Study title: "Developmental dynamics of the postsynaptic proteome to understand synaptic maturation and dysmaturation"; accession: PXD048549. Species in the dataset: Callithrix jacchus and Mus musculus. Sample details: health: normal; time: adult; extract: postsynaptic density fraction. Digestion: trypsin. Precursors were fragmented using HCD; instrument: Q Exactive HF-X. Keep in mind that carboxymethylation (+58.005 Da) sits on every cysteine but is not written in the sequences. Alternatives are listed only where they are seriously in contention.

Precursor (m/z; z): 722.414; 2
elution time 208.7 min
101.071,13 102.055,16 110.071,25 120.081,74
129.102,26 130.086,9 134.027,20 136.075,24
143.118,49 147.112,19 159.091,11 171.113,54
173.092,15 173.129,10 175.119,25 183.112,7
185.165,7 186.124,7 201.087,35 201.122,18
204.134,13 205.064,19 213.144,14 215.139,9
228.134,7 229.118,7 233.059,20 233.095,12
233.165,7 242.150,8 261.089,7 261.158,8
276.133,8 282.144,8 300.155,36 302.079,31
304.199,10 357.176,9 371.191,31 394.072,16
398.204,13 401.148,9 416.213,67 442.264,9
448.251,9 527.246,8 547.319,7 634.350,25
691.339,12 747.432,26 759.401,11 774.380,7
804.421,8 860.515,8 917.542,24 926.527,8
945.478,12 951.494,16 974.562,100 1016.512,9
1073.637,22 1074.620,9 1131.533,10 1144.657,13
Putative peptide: GIEAVGGLLSVTATR [0.99]
Mods: none
Chemical formula: C62H110N18O21
Bonds covered: 11 of 14
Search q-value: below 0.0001
Neutral mass: 1442.813 Da
Order not shown by the fragments: G1-I2, T12-T14
Fragment assignments: imm. E (102.055) | a2+ (143.118) | b2+ (171.113) | y1+ (175.119) | int(AVG) (228.134) | b3-H2O+ (282.144) | b3+ (300.155) | int(EAVG) (357.176) | b4+ (371.191) | y4+ (448.251) | y5+ (547.319) | y6+ (634.350) | y7+ (747.432) | y8+ (860.515) | y9+ (917.542) | y10+ (974.562) | y11+ (1073.637) | y12+ (1144.657)